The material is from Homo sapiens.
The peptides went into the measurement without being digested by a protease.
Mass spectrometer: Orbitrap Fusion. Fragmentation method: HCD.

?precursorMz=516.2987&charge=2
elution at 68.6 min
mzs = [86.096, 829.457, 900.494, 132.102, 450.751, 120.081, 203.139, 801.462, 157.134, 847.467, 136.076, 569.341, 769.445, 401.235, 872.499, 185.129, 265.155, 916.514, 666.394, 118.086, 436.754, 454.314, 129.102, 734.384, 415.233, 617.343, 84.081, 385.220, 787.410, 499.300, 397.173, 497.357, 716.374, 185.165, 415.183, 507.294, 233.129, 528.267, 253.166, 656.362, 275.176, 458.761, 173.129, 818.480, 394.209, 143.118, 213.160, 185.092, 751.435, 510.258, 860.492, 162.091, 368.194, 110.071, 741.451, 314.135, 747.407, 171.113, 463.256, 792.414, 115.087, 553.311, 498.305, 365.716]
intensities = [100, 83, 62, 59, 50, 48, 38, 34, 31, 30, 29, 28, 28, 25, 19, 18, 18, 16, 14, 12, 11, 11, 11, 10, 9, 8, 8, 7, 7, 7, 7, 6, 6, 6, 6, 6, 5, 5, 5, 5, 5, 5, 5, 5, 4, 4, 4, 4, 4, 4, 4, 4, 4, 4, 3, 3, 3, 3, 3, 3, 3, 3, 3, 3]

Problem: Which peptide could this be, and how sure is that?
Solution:
1) ALLRDPYAL - 0.99

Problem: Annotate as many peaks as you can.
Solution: 86.096: imm L/I; 132.102: y1; 136.076: imm Y; 157.134: a2; 185.129: b2; 203.139: y2; 385.220: int(LRD); 415.233: b7++; 450.751: b8++; 454.314: b4; 463.256: y4; 498.305: int(LLRD); 507.294: prec-H2O++; 569.341: b5; 666.394: b6; 716.374: y6-H2O; 734.384: y6; 801.462: a7; 829.457: b7; 847.467: y7; 872.499: a8; 900.494: b8

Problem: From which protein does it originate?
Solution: Phosphorylase b kinase gamma catalytic chain, liver/testis isoform (PHKG2, P15735), residues 335 to 343.

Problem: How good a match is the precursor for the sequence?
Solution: We calculate m/z 516.2978, so the error is +1.7 ppm.